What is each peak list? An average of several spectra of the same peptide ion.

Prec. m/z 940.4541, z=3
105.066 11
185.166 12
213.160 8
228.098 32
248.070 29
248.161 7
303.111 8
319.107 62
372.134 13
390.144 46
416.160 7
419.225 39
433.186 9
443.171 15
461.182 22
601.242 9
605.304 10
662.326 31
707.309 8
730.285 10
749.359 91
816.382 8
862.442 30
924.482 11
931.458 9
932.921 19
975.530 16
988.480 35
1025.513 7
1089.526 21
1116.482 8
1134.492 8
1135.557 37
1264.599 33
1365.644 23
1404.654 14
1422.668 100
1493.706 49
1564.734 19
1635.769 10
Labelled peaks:
988.480 y8
1089.526 y9
185.166 a2
924.482 y8-CH4SO
816.382 b15²⁺
213.160 b2
707.309 y5
Proposed peptide: VLSDNEKLM[Oxidation]DDLGANVTPAIYYM[Oxidation]SK
Estimated confidence: 0.60
Alternative assignments: something unlisted (confidence 0.40)

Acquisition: Species: Escherichia coli. Fragment ions were generated by HCD.